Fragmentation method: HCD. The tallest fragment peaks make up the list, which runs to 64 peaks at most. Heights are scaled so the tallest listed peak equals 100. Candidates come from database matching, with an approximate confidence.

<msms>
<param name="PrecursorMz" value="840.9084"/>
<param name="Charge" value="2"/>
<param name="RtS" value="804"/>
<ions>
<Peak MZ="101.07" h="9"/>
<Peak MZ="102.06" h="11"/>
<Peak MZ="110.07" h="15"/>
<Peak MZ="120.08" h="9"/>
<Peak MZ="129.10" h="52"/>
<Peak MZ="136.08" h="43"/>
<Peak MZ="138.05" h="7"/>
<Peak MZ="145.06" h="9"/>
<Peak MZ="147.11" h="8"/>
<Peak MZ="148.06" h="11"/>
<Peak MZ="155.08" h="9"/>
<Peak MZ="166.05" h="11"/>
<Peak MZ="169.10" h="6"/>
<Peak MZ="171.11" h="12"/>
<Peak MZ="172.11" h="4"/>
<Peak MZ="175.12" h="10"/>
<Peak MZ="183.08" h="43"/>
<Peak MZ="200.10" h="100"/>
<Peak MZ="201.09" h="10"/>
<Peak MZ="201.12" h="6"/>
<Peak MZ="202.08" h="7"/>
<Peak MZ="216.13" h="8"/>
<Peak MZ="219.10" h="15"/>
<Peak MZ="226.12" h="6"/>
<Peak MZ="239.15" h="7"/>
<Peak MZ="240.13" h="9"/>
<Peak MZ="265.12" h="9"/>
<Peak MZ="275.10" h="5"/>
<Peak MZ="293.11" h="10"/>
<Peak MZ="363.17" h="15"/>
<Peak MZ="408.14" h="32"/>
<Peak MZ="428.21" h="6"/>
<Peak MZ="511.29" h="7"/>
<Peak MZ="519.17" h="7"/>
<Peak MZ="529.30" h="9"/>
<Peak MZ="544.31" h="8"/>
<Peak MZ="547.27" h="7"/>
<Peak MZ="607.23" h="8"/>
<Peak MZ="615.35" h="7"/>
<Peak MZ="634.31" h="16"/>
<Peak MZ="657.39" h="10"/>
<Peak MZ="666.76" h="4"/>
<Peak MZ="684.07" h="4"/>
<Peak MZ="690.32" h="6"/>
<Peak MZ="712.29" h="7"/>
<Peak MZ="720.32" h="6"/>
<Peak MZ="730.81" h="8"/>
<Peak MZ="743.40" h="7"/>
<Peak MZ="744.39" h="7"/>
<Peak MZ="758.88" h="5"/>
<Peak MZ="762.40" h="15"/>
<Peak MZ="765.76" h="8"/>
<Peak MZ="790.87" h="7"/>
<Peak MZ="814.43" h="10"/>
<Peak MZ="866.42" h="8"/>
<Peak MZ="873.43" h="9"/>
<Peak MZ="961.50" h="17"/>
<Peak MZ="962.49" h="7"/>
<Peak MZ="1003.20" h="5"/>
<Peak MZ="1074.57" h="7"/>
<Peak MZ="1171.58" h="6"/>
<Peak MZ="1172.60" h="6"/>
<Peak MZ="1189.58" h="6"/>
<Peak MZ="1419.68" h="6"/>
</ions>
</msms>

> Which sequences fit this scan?
1) AQYEDIAQKSKAEAE (confident, 99%)

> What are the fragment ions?
imm. Q (101.07); imm. E (102.06); imm. Y (136.08); y1 (148.06); a2 (172.11); b2-NH3 (183.08); b2 (200.10); y2-H2O (201.09); internal-KS (216.13); y2 (219.10); internal-YE-CO (265.12); internal-YE-H2O (275.10); internal-YE (293.11); b3 (363.17); internal-YED (408.14); internal-DIAQ (428.21); y5 (547.27); b5 (607.23); y6 (634.31); b6 (720.32); y7-H2O (744.39); b14-NH3++ (758.88); y7 (762.40); y8-NH3 (873.43); y9 (961.50); y10 (1074.57); y11-H2O (1171.58); y11-NH3 (1172.60); y11 (1189.58)

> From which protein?
Keratin, type II cytoskeletal 1 (KRT1, P04264), residues 356 to 370.

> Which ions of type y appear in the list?
y1, y2, y5, y6, y7, y9, y10 and y11.